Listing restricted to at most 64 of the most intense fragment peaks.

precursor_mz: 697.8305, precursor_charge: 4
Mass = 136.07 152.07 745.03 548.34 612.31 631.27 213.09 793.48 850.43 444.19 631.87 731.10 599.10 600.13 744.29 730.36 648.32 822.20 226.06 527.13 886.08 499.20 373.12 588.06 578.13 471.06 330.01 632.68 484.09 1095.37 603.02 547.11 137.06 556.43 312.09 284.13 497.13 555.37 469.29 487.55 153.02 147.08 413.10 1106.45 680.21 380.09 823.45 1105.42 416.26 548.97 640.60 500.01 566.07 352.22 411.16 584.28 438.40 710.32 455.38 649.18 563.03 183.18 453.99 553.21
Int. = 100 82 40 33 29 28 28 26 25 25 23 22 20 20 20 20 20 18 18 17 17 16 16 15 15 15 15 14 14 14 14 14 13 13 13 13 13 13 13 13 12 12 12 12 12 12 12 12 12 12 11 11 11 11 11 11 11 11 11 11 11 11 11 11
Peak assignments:
y1 +K: 147.08
y3 +PE: 373.12
y6 +LGS(ph): 710.32
y10: 1106.45
b2²⁺ +RL: 136.07
b4 +EQ: 527.13
b9²⁺: 548.34
b13²⁺: 793.48
y6-H3PO4: 612.31
b15-H3PO4²⁺: 850.43
b16-H3PO4²⁺: 886.08
y5-H3PO4 or a4: 499.20
b12-H3PO4²⁺ or b11²⁺: 680.21
Suggested sequence: RLEQTPVRDPS(ph)PEPDAPLLGS(ph)PEK [leaning, 70%] / RLEQT(ph)PVRDPSPEPDAPLLGS(ph)PEK [doubtful, 25%]
Same sequence; the site is what is uncertain.
Taxon: Mus musculus

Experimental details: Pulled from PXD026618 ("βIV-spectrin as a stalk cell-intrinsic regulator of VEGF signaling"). The specimen is from Mus musculus. Conditions of this sample: material: endothelial cells; extract: phosphopeptide enrichment, TiO2. Spectrometer: Orbitrap Fusion Lumos. Fragment tolerance: 0.5 m/z.